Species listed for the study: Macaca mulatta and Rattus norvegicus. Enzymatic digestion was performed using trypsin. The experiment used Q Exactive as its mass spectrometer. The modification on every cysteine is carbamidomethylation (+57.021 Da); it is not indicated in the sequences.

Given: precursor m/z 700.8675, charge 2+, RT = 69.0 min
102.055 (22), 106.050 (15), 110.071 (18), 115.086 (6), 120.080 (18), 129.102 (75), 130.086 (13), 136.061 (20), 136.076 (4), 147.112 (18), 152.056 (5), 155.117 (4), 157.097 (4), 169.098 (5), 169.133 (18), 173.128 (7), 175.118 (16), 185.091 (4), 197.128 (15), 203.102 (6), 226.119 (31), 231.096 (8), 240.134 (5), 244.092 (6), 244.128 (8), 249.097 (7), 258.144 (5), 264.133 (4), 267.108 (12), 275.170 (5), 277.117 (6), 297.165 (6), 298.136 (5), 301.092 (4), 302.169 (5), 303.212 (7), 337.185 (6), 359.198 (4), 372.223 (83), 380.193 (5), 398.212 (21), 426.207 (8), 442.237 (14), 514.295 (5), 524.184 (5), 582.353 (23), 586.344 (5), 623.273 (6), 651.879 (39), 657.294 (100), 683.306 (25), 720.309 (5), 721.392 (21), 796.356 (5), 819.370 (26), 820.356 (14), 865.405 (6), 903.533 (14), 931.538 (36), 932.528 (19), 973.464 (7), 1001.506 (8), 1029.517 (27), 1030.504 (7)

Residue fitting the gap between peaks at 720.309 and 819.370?
Taking the difference yields 99.061, in agreement with valine (V), residue mass 99.068.

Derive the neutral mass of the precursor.
It comes to 1399.720 Da, via (m/z − 1.00728) × 2.

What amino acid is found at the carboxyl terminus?
Lysine [K].

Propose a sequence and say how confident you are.
RAS(+79.97)EPVVPLPQK (0.99)

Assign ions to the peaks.
mz,ion
147.112,y1 +K
275.170,y2 +Q
372.223,y3 +P
582.353,y5 +PL
524.184,b4
720.309,b6 +PV
819.370,b7 +V
1029.517,b9 +PL
129.102,y1-H2O
130.086,y1-NH3
258.144,y2-NH3
297.165,b3-H3PO4
426.207,b4-H3PO4
721.392,b7-H3PO4
931.538,b9-H3PO4
651.879,precursor-H3PO4^2
102.055,Imm-E

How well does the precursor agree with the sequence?
m/z calculated: 700.8685. Resulting error: -1.4 ppm.